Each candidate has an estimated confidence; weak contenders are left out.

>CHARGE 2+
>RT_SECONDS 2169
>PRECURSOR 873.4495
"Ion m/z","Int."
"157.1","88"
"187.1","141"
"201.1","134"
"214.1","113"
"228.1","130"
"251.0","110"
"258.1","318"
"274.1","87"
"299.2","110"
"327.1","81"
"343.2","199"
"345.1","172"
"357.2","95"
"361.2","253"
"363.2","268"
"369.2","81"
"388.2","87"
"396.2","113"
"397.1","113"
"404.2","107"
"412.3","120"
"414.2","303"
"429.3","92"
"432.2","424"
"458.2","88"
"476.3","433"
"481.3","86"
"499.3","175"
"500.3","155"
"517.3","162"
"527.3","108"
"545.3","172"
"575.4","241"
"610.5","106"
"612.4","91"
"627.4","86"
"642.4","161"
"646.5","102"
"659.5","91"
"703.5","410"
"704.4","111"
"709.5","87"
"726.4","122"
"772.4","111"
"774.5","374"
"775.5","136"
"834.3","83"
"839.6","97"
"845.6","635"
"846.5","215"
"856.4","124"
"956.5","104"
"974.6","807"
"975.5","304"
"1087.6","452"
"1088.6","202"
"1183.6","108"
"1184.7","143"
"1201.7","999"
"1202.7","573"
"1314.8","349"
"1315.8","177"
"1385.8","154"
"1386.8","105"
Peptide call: SSGEAINLEAAGAVLSEK
Probability correct: 99%
PTMs: none; Formula: C73H124N20O29; Error: +0.1 ppm; Neutral mass: 1744.884 Da; Order taken from the database: S1-E4, S16-K18
Ion assignments: 157.1 (b2-H2O); 214.1 (b3-H2O); 343.2 (b4-H2O); 361.2 (b4); 363.2 (y3); 404.2 (a5); 414.2 (b5-H2O); 432.2 (b5); 476.3 (y4); 517.3 (a6); 527.3 (b6-H2O); 545.3 (b6); 575.4 (y5); 642.4 (b7-NH3); 646.5 (y6); 703.5 (y7); 704.4 (y7 13C); 772.4 (b8); 774.5 (y8); 775.5 (y8 13C); 845.6 (y9); 846.5 (y9 13C); 956.5 (y10-H2O); 974.6 (y10); 975.5 (y10 13C); 1087.6 (y11); 1088.6 (y11 13C); 1184.7 (y12-NH3); 1201.7 (y12); 1202.7 (y12 13C); 1314.8 (y13); 1315.8 (y13 13C); 1385.8 (y14); 1386.8 (y14 13C)

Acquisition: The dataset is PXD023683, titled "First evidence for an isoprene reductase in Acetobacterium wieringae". Sample details: organism: enrichment culture (Acetobacterium wieringae and Comamonas sp.); material: cells; medium: H2/bicarbonate minimal medium; treatment: no isoprene; time: 10 days. Digestion was done with trypsin. How were the spectra acquired? On Orbitrap Fusion Lumos, using HCD. The fragment scans are low resolution (about ±0.5 m/z).